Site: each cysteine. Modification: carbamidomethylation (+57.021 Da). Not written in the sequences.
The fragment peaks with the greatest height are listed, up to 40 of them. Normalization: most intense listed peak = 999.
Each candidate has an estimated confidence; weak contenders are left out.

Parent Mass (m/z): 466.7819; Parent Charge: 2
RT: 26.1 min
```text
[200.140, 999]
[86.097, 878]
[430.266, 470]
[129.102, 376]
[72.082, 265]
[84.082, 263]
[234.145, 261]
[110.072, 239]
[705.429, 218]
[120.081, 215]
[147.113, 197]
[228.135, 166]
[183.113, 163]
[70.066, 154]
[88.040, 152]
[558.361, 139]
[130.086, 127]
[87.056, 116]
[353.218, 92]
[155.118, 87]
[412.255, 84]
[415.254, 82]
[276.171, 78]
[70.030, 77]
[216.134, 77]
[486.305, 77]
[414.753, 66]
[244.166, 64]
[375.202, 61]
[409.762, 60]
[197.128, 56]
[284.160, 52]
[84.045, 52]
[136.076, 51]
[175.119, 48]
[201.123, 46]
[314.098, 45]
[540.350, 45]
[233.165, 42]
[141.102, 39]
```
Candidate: NLFKPVSK
Posterior probability: 99%
Competing matches: none in contention
Molecular formula: C44H73N11O11 | Error: +0.2 ppm | Cleavages seen: 6 of 7 | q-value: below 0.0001 | Protein: GDH/6PGL endoplasmic bifunctional protein (h6pd, A0A8P4G5N0) | Position in protein: 417-424
Fragment annotation:
147.113  y1+
234.145  y2+
430.266  y4+
558.361  y5+
705.429  y6+
353.218  y6++
409.762  y7++
228.135  b2+
375.202  b3+
129.102  y1-H2O+
130.086  y1-NH3+
216.134  y2-H2O+
412.255  y4-H2O+
540.350  y5-H2O+
87.056  a1+
200.140  a2+
197.128  internal PV
276.171  internal FK
284.160  internal PVS
486.305  internal LFKP
70.066  imm(P)
72.082  imm(V)
84.082  imm(K-NH3)
86.097  imm(L/I)
120.081  imm(F)

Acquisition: The sample under study is from Dicentrarchus labrax. Proteins were cut into peptides with trypsin. Analysis was carried out on Q Exactive.